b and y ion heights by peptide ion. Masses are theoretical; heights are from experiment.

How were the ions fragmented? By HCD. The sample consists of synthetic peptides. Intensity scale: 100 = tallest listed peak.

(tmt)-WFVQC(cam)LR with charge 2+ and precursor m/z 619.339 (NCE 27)
175.119	100	y(1)
288.203	10	y(2)
416.250	94	b(1)
448.234	10	y(3)
563.318	97	b(2)
576.292	16	y(4)
662.386	60	b(3)
675.361	37	y(5)
790.445	69	b(4)
822.429	99	y(6)
950.476	40	b(5)
1063.560	36	b(6)

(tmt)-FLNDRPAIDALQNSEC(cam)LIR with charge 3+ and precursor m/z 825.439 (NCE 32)
175.119	20	y(1)
288.203	2	y(2)
377.239	7	b(1)
438.250	23	b(5)++
490.323	4	b(2)
522.295	2	b(7)++
561.318	11	y(4)
578.837	4	b(8)++
604.366	4	b(3)
636.351	100	b(9)++
671.869	9	b(10)++
690.360	2	y(5)
719.393	23	b(4)
728.411	12	b(11)++
777.392	5	y(6)
792.441	14	b(12)++
849.462	7	b(13)++
878.462	30	y(15)++
891.435	11	y(7)
892.978	4	b(14)++
957.500	12	b(15)++
992.997	4	y(17)++
1019.494	9	y(8)
1037.515	11	b(16)++
1049.539	9	y(18)++
1094.057	9	b(17)++
1132.578	5	y(9)
1150.599	7	b(18)++
1203.615	38	y(10)
1318.642	5	y(11)
1599.816	7	y(14)

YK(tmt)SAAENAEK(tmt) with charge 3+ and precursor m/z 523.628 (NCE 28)
376.276	67	y(1)
505.318	100	y(2)
576.355	67	y(3)
690.398	33	y(4)

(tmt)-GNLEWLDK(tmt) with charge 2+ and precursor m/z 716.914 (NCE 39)
287.192	10	b(1)
376.276	100	y(1)
401.235	28	b(2)
491.303	19	y(2)
514.319	22	b(3)
604.387	23	y(3)
643.361	62	b(4)
790.466	22	y(4)
829.441	26	b(5)
942.525	13	b(6)
1057.552	29	b(7)

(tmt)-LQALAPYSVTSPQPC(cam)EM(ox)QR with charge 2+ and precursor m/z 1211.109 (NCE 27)
175.119	4	y(1)
343.254	17	b(1)
450.213	4	y(3)
471.313	20	b(2)
542.350	25	b(3)
579.255	1	y(4)
655.434	53	b(4)
726.471	100	b(5)
823.524	1	b(6)
836.339	12	y(6)
848.377	1	y(14)++
986.587	5	b(7)
1061.450	9	y(8)
1073.619	3	b(8)
1148.482	5	y(9)
1172.688	6	b(9)
1249.530	5	y(10)
1273.735	4	b(10)
1348.598	2	y(11)
1360.767	5	b(11)
1435.630	1	y(12)
1585.879	3	b(13)
1695.746	7	y(14)
1766.784	2	y(15)

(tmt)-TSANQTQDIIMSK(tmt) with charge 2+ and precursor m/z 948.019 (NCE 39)
331.218	50	b(1)
376.276	100	y(1)
418.250	60	b(2)
463.308	85	y(2)
489.287	40	b(3)
594.348	92	y(3)
603.330	58	b(4)
707.432	46	y(4)
731.389	48	b(5)
820.516	46	y(5)
832.436	24	b(6)
935.543	19	y(6)
1075.522	75	b(8)
1164.650	10	y(8)

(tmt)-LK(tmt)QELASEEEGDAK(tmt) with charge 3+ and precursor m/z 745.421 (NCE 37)
343.254	14	b(1)
350.760	10	b(2)++
376.276	34	y(1)
414.789	11	b(3)++
447.313	97	y(2)
479.310	100	b(4)++
535.852	57	b(5)++
562.340	12	y(3)
571.371	54	b(6)++
614.887	28	b(7)++
619.361	40	y(4)
679.408	38	b(8)++
700.512	6	b(2)
743.930	31	b(9)++
748.404	26	y(5)
808.451	15	b(10)++
828.571	4	b(3)
836.962	4	b(11)++
877.446	18	y(6)
894.475	19	b(12)++
929.994	3	b(13)++
946.504	6	y(13)++
957.613	15	b(4)
1006.489	9	y(7)
1070.697	9	b(5)
1093.521	22	y(8)
1141.734	9	b(6)
1164.558	15	y(9)
1228.767	4	b(7)
1277.642	8	y(10)
1357.809	3	b(8)
1406.685	3	y(11)
1486.852	3	b(9)
1534.743	2	y(12)
1615.894	2	b(10)
1787.943	2	b(12)

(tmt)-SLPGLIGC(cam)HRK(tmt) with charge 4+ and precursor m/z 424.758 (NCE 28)
317.202	6	b(1)
333.862	13	y(6)+++
335.222	2	y(3)++
371.557	2	y(7)+++
376.276	9	y(1)
415.237	5	y(4)++
422.915	17	y(9)+++
430.286	37	b(2)
440.918	2	b(10)+++
443.748	100	y(5)++
500.290	91	y(6)++
556.832	14	y(7)++
584.361	48	b(4)
585.342	45	y(8)++
633.869	2	y(9)++
697.445	21	b(5)

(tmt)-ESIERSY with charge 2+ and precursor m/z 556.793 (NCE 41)
182.081	47	y(1)
269.113	32	y(2)
359.213	46	b(1)
422.740	37	b(5)++
425.214	42	y(3)
446.245	100	b(2)
466.256	16	b(6)++
559.329	96	b(3)
667.341	11	y(5)
688.371	79	b(4)
754.373	66	y(6)

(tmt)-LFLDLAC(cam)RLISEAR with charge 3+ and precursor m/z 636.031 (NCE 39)
175.119	33	y(1)
246.156	76	y(2)
343.254	21	b(1)
462.231	18	y(4)
490.323	18	b(2)
575.315	15	y(5)
594.830	100	y(10)++
603.407	12	b(3)
609.847	12	b(8)++
666.389	9	b(9)++
688.399	18	y(6)
718.434	79	b(4)
722.931	9	b(10)++
766.447	9	b(11)++
782.419	12	y(13)++
830.968	33	b(12)++
866.487	6	b(13)++
902.555	9	b(6)

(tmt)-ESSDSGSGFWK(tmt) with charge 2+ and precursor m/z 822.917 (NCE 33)
359.213	64	b(1)
376.276	97	y(1)
446.245	23	b(2)
533.277	8	b(3)
562.355	49	y(2)
648.304	100	b(4)
709.423	12	y(3)
735.336	18	b(5)
766.445	27	y(4)
792.357	12	b(6)
853.477	18	y(5)
879.389	14	b(7)
910.498	23	y(6)
936.411	28	b(8)
997.530	70	y(7)
1083.479	34	b(9)
1112.557	13	y(8)
1199.589	14	y(9)
1269.558	24	b(10)
1286.621	31	y(10)

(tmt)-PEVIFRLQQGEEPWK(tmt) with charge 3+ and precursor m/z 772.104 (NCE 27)
281.681	4	y(2)++
330.208	25	y(3)++
376.276	24	y(1)
456.266	23	b(2)
486.297	9	b(6)++
542.839	3	b(7)++
555.334	6	b(3)
562.355	6	y(2)
606.869	4	b(8)++
659.408	76	y(3)
668.418	6	b(4)
670.898	14	b(9)++
699.409	4	b(10)++
763.930	41	b(11)++
788.450	24	y(4)
815.486	4	b(5)
823.946	7	y(11)++
828.451	100	b(12)++
876.978	6	b(13)++
880.488	13	y(12)++
930.022	20	y(13)++
970.017	9	b(14)++
974.514	10	y(6)
994.544	4	y(14)++
1102.573	4	y(7)

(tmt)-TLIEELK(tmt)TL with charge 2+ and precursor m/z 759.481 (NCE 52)
331.218	100	b(1)
444.302	56	b(2)
557.386	18	b(3)
590.407	4	y(3)
686.429	19	b(4)
703.492	1	y(4)
815.471	9	b(5)
832.534	1	y(5)